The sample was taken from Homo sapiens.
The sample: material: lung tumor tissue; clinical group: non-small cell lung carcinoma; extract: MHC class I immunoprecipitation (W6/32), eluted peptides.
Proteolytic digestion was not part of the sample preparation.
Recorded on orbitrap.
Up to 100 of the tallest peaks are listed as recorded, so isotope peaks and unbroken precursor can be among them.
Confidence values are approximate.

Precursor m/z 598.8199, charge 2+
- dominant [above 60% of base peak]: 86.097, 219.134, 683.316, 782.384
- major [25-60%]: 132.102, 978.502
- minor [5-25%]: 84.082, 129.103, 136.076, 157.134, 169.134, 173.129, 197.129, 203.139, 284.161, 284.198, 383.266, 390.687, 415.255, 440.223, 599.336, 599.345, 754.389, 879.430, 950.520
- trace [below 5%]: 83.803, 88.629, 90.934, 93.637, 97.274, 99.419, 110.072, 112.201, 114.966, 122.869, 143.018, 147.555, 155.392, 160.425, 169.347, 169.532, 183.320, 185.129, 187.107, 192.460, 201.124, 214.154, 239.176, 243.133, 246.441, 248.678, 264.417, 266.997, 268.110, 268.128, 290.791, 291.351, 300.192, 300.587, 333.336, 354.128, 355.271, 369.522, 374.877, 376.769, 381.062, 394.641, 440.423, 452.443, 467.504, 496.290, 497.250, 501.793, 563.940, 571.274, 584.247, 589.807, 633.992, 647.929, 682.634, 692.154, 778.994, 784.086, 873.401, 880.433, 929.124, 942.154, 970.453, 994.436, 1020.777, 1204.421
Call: VPYHGEVPVSL 99%
Chemical formula: C56H85N13O16; Calculated monoisotopic mass: 1195.6237 Da; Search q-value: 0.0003; Order not fixed by the main ion series: V1-P2, Y3-H4, G5-E6
Annotation:
86.10,immonium L/I
110.07,immonium H
132.10,y1
136.08,immonium Y
169.13,a2
187.11,internal-VS
197.13,b2
201.12,y2-18
219.13,y2
284.16,internal-PVS
300.19,y3-18
415.26,y4
440.22,b8^2
497.25,b4
584.25,internal-PYHGE
683.32,b6
754.39,a7
782.38,b7
879.43,b8
880.43,b8 isotope
978.50,b9